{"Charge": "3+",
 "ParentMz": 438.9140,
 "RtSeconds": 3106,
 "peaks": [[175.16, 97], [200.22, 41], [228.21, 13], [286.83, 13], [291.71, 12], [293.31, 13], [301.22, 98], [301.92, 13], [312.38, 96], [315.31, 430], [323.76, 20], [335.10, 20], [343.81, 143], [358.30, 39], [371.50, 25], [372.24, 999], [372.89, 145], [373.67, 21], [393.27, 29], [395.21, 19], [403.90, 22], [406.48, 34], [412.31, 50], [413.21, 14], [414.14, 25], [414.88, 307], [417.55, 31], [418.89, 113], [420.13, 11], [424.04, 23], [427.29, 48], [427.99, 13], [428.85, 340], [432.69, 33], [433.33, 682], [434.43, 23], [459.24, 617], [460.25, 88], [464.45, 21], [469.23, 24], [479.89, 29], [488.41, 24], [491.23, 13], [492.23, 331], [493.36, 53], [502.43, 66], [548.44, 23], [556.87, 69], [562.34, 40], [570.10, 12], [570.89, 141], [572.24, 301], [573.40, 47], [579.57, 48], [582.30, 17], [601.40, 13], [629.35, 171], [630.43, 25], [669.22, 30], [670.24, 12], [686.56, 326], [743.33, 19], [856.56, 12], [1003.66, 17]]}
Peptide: [+229.1629]-YVHNIFHR (very high)
Theoretical neutral mass: 1313.7196 Da | Precursor error: +0.4 ppm | Share of listed intensity explained: 76% | Cleavages seen: 7 of 7 | Source protein: Ras-related protein Rab (PAPYR_3083, A0ABQ8UNR5) | Taxon: Paratrimastix pyriformis | Observed mass: 1313.720 Da | Order not fixed by the main ion series: none
Peak labels: y1 175.16; y2 312.38; b3 2+ 315.31; y5 2+ 343.81; b4 2+ 372.24; b1 393.27; y6 2+ 412.31; b5 2+ 428.85; parent-H2O 3+ 433.33; y3 459.24; y3 13C 460.25; b2 492.23; b2 13C 493.36; b6 2+ 502.43; b7 2+ 570.89; y4 572.24; y4 13C 573.40; b3 629.35; b3 13C 630.43; y5 686.56

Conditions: The biological material was derived from Paratrimastix pyriformis. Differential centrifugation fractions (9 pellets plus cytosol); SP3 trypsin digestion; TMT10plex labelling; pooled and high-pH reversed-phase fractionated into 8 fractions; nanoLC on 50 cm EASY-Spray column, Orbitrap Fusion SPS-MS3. Sample details: material: cells; tmt channels: differential centrifugation subcellular fractions (LOPIT). The protease used was trypsin. The measurements used Orbitrap Fusion as the mass spectrometer and CID for fragmentation. MS2 resolution: low (0.5 m/z tolerance).